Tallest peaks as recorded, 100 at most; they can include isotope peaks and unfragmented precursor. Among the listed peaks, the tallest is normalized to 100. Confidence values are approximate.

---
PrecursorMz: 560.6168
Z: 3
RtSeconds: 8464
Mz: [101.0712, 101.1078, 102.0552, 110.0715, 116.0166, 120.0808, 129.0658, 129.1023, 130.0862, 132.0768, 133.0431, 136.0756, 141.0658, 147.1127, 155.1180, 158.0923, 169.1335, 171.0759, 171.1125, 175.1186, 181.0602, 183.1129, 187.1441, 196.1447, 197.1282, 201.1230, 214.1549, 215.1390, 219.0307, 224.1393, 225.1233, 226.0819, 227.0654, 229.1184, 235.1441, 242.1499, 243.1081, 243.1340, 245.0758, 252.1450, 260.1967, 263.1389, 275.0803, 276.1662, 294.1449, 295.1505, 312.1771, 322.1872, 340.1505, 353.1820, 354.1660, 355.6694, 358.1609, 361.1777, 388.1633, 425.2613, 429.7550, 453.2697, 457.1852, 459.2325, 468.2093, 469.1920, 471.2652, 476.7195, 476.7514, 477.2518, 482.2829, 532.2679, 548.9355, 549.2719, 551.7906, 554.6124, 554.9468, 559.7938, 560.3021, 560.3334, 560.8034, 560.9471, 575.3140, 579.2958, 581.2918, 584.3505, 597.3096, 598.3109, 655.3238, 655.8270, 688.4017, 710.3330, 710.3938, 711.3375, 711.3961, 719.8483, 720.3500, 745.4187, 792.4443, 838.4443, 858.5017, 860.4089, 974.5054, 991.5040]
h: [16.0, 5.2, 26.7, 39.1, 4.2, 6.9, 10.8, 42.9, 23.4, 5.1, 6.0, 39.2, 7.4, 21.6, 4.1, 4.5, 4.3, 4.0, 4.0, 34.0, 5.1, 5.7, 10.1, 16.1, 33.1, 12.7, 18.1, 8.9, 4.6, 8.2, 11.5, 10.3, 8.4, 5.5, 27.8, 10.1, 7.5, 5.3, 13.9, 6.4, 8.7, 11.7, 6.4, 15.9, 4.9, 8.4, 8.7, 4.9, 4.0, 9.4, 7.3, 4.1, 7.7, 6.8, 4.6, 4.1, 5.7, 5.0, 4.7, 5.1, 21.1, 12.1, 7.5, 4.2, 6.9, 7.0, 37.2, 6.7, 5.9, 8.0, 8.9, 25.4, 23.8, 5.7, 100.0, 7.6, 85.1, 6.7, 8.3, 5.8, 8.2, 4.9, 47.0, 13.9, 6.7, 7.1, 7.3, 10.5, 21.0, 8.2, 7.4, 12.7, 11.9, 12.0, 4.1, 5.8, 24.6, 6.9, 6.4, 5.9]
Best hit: QLEDLENQIN[Deamidated]GLHR (99%)
Mass error: +0.7 ppm; Explained intensity: 40%; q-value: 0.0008; Observed mass: 1678.829 Da; Residues the ladder does not order: Q1-L2, D4-E6
What each peak is: 175.1186 [y(1)], 312.1771 [y(2)], 425.2613 [y(3)], 482.2829 [y(4)], 597.3096 [y(5)], 710.3938 [y(6)], 838.4443 [y(7)], 476.7514 [y(8)++], 655.3238 [y(11)++], 719.8483 [y(12)++], 242.1499 [b(2)], 158.0923 [y(1)-NH3], 295.1505 [y(2)-NH3], 532.2679 [y(9)-H2O++], 224.1393 [b(2)-H2O], 225.1233 [b(2)-NH3], 353.1820 [b(3)-H2O], 354.1660 [b(3)-NH3], 468.2093 [b(4)-H2O], 469.1920 [b(4)-NH3], 581.2918 [b(5)-H2O], 710.3330 [b(6)-H2O], 101.0712 [a(1)], 214.1549 [a(2)], 554.6124 [parent-H2O+++], 340.1505 [internal-LED-H2O], 358.1609 [internal-LED], 102.0552 [Imm-E], 110.0715 [Imm-H], 477.2518 [y(8)++ iso1], 554.9468 [parent-H2O+++ iso1], 598.3109 [y(5) iso1], 655.8270 [y(11)++ iso1], 711.3375 [b(6)-H2O iso1], 711.3961 [y(6) iso1], 720.3500 [y(12)++ iso1]

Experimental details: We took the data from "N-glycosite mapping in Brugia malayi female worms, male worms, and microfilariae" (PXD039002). Organism(s): Brugia malayi. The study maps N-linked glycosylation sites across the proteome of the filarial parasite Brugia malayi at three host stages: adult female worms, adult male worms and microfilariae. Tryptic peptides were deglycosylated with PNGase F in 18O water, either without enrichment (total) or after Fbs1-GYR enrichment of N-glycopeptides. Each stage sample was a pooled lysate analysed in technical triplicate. Experimental condition: material: whole worms; time: adult male; treatment: PNGase F deglycosylation in 18O water; extract: total tryptic peptides (no enrichment). Proteins were subjected to digestion with trypsin. The mass spectrometer was Q Exactive.